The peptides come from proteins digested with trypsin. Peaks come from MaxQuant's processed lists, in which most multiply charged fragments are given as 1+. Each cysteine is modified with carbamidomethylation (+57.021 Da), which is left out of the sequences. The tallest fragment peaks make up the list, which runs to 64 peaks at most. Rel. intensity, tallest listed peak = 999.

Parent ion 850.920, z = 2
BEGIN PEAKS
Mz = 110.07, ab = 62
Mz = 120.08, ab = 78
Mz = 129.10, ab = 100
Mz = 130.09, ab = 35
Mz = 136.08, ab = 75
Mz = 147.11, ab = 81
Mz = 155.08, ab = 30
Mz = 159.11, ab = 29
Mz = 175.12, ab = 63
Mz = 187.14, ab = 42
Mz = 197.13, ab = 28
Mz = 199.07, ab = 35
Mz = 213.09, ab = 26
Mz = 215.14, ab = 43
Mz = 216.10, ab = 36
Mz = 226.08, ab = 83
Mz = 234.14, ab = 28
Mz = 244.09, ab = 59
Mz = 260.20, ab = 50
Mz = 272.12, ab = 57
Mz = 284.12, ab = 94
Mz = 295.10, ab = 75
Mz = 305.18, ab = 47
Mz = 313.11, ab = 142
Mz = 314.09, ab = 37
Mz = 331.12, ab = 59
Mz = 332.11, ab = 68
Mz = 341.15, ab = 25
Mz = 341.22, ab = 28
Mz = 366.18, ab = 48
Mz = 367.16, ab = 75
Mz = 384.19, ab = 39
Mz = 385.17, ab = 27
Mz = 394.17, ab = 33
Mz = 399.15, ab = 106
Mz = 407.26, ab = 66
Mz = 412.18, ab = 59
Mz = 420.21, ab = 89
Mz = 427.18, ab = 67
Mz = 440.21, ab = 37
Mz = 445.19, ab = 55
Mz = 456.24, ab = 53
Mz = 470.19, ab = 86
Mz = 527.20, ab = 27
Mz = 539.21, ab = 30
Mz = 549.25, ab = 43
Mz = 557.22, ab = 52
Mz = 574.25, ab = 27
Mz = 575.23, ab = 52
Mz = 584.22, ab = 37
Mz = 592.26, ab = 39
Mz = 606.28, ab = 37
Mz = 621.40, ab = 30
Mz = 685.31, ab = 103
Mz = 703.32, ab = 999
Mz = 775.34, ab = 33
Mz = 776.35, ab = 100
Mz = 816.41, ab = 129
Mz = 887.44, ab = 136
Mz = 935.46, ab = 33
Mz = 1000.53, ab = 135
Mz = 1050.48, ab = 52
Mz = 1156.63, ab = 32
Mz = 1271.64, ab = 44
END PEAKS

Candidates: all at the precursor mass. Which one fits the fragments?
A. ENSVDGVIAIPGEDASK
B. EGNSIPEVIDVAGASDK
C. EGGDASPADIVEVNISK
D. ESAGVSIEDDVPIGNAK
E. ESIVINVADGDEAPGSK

Pick A, ENSVDGVIAIPGEDASK. Matched b and y ions: 14 for A, 2 for B, 3 for C, 1 for D and 3 for E.

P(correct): 99%
Peak annotations: y1 +K at 147.11 | y2 +S at 234.14 | y3 +A at 305.18 | y4 +D at 420.21 | y5 +E at 549.25 | y6 +G at 606.28 | y7 +P at 703.32 | y8 +I at 816.41 | y9 +A at 887.44 | y10 +I at 1000.53 | y12 +GV at 1156.63 | y13 +D at 1271.64 | b2 +EN at 244.09 | b3 +S at 331.12 | y1-H2O at 129.10 | y1-NH3 at 130.09 | y7-H2O at 685.31 | b2-H2O at 226.08 | b3-H2O at 313.11 | b4-H2O at 412.18 | b5-H2O at 527.20 | a2 at 216.10 | internal-PG at 155.08 | internal-VDG at 272.12 | internal-PGE at 284.12 | internal-PGED at 399.15 | internal-PGEDA at 470.19 | internal-PGEDAS at 557.22